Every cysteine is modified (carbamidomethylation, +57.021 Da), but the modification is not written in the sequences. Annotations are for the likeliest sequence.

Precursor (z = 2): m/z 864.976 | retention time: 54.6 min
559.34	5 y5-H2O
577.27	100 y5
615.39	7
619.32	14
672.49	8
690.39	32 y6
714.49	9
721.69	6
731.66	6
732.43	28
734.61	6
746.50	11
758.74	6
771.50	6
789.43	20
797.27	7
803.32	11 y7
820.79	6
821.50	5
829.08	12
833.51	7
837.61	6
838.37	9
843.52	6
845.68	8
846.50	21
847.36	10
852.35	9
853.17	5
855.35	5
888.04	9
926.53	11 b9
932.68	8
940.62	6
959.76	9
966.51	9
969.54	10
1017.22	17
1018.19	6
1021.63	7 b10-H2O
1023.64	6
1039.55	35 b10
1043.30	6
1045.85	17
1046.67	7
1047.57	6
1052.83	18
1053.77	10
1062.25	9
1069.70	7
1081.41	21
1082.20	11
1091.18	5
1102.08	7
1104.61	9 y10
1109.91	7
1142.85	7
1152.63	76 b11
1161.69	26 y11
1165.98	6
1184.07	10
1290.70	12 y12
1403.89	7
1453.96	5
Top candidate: LVILEGGDEILPGFEK
Confidence: secure, 99%
Runners-up: none
Intensity explained: 40% | Measured neutral mass: 1727.937 Da | Termini: one end was not made by the enzyme

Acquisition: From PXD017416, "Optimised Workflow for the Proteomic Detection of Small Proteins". This one is from Bacillus subtilis subsp. subtilis str. 168. Experimental condition: strain: 168 trp+; material: cells (intracellular proteins); extract: Lys-C digest; method: LTQ Orbitrap Elite, CID. The fragmentation method was CID. The fragment scans are low resolution (about ±0.5 m/z).